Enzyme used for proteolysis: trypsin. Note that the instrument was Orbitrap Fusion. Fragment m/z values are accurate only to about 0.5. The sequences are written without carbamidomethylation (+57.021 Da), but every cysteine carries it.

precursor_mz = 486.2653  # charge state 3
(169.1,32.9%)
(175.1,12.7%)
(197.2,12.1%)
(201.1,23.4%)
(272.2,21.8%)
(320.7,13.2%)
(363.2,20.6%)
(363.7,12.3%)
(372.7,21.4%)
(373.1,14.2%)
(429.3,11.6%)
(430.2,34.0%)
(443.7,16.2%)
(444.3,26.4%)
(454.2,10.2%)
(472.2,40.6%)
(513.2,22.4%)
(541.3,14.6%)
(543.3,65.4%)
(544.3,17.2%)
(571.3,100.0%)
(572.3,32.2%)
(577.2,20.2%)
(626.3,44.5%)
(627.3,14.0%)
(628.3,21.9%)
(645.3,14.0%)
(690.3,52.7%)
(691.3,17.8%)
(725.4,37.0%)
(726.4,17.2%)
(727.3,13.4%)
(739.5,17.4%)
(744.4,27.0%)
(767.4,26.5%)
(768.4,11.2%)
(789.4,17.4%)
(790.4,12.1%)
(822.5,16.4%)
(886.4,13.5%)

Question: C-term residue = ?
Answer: Residue: lysine (K).

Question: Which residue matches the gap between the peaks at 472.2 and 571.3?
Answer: That is a gap of 99.1, so it matches valine (V) (residue mass 99.1).

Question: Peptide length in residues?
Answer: The peptide has 13 residues.

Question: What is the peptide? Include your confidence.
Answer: LRDSVPVLM(ox)GPEK (99%)

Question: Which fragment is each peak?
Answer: 373.1 = y3+, 430.2 = y4+, 443.7 = y8++, 454.2 = b4-H2O+, 472.2 = b4+, 571.3 = b5+, 572.3 = b5+ iso1, 577.2 = y5+, 690.3 = y6+, 691.3 = y6+ iso1, 767.4 = b7+, 768.4 = b7+ iso1, 789.4 = y7+, 886.4 = y8+